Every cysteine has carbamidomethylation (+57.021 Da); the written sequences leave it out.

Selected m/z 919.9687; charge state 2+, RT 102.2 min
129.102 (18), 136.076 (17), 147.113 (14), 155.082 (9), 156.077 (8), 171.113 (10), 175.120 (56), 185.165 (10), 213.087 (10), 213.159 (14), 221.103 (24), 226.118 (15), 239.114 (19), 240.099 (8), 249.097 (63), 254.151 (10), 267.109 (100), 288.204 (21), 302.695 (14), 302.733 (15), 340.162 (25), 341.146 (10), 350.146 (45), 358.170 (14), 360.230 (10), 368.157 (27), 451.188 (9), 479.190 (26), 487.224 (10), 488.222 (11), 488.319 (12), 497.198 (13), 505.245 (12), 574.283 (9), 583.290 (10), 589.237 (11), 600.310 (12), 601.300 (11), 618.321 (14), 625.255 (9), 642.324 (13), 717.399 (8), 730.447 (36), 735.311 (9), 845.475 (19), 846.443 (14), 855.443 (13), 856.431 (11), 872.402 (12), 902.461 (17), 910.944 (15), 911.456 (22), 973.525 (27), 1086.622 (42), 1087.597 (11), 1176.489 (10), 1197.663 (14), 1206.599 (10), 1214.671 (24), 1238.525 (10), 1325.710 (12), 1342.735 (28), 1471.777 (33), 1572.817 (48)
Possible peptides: {"EHTEQQLQDEITVLR": "99%"}
Formula: C77H127N23O29; Error: +3.2 ppm; Matched intensity: 65%; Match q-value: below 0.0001; Species: Caenorhabditis elegans; Residues the ladder does not order: T12-V13
Fragment assignments:
175.120,y1
185.165,internal VL-CO
213.159,internal VL
239.114,a2
249.097,b2-H2O
267.109,b2
288.204,y2
340.162,a3
350.146,b3-H2O
368.157,b3
479.190,b4-H2O
488.319,y4
497.198,b4
625.255,b5
730.447,y6
735.311,b6-H2O
845.475,y7
846.443,y14-H2O^2
855.443,y14^2
911.456,parent-NH3^2
973.525,y8
1086.622,y9
1197.663,y10-NH3
1214.671,y10
1238.525,b10
1325.710,y11-NH3
1342.735,y11
1471.777,y12
1572.817,y13

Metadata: The study covers Caenorhabditis elegans and Homo sapiens. Digestion protease: trypsin. Tandem mass spectra were obtained on Q Exactive HF by means of HCD fragmentation.